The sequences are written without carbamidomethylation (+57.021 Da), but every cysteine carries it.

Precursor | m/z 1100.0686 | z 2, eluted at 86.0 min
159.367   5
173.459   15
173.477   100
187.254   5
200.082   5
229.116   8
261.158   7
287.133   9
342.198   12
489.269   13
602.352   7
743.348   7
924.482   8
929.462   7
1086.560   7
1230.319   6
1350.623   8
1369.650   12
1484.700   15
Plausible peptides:
  DIIFLIDGSDSVGQSGVAHIR (probable, 90%)
Mods: none | Molecular formula: C96H155N27O32 | Monoisotopic mass: 2198.1331 Da | Precursor error: -4.8 ppm | Explained intensity: 32% | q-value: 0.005
Annotation:
159.367   5 "n/a"
173.459   15 "n/a"
173.477   100 "n/a"
187.254   5 "n/a"
200.082   5 "n/a"
229.116   8 "b2"
261.158   7 "n/a"
287.133   9 "n/a"
342.198   12 "b3"
489.269   13 "b4"
602.352   7 "b5"
743.348   7 "n/a"
924.482   8 "y9"
929.462   7 "y18 2+"
1086.560   7 "n/a"
1230.319   6 "n/a"
1350.623   8 "n/a"
1369.650   12 "y14"
1484.700   15 "y15"

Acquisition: Taxonomy: Labeo rohita. Sample conditions: material: intestine tissue; treatment: vehicle (PBS injection); time: 48 hours post infection. The proteins had been digested by trypsin. MS2 spectra: HCD, acquired on Orbitrap Fusion.